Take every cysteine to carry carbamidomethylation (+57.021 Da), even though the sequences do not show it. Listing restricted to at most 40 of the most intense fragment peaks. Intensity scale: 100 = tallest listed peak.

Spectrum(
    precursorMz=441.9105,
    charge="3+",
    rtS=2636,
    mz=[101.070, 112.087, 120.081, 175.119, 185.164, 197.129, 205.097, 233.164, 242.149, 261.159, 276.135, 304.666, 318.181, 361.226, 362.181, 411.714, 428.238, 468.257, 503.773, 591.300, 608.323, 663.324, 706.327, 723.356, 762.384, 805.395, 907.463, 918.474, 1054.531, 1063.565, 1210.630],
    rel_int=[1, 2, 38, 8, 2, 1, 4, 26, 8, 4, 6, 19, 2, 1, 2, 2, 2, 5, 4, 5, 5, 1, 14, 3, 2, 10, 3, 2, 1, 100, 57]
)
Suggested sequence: LFGALVDYNRR, firm
Modified residues: none | Calculated mass: 1322.7095 Da | Intensity explained: 96% | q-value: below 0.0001 | Precursor neutral mass: 1322.710 Da | Stretches of unproven order: Y8-R10
Peak labels: 175.119 = y1, 608.323 = y4, 304.666 = y4²⁺, 723.356 = y5, 362.181 = y5²⁺, 411.714 = y6²⁺, 468.257 = y7²⁺, 503.773 = y8²⁺, 1063.565 = y9, 1210.630 = y10, 261.159 = b2, 318.181 = b3, 428.238 = y3-NH3, 591.300 = y4-NH3, 706.327 = y5-NH3, 805.395 = y6-NH3, 918.474 = y7-NH3, 233.164 = a2, 205.097 = internal-FG, 242.149 = internal-GAL, 276.135 = internal-FGA, 112.087 = immonium R-NH3, 120.081 = immonium F

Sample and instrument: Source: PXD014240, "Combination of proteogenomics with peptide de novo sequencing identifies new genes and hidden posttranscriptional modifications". Origin (species): Sordaria macrospora. Proteogenomics study refining the genome annotation of the model fungus Sordaria macrospora by combining database searches, six-frame translation and de novo peptide sequencing. Wild-type mycelium was grown in different media (BMM, CM, SWG) and for different times (2 to 7 days) to cover developmental and physiological states, including detection of A-to-I RNA editing events. Recorded for this sample: strain: R19027 (wild type); genotype: wild type; genome: PRJNA391581; material: mycelium; time: 7 days; medium: BMM liquid medium; method: trypsin digestion, pH 8. Digestion: trypsin.